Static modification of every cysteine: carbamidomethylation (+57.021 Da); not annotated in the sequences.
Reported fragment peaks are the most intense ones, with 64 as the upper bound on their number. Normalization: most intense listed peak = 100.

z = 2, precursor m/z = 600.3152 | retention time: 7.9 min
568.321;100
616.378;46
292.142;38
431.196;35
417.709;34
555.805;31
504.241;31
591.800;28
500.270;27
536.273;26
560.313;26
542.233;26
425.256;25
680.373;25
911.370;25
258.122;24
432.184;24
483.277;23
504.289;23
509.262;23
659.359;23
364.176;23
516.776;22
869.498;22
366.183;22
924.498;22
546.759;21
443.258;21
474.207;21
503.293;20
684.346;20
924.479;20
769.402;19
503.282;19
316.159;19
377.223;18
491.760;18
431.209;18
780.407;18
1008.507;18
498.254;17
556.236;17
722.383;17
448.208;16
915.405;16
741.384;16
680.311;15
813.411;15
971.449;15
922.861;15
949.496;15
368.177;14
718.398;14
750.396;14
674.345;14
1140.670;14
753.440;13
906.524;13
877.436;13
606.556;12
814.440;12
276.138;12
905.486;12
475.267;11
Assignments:
276.138,b2
377.223,y6++
448.208,b8-NH3++
503.293,y4
536.273,y9++
568.321,precursor-CH4SO++
591.800,precursor-NH3++
616.378,y5
680.311,b6-NH3
753.440,y6
924.498,y8
1008.507,b9-NH3
What it could be:
1) KM(+15.99)GNHLTNLR 99%
Molecular formula: C49H86N18O15S
Monoisotopic mass: 1198.6241 Da
Precursor mass error: -6.9 ppm
Cleavages seen: 5 of 9
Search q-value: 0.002

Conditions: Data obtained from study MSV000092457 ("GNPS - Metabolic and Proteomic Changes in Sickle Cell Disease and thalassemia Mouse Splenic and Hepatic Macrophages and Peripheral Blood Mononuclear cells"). Source organism: Mus musculus. Proteins were subjected to digestion with trypsin. The mass spectrometer was timsTOF Pro 2.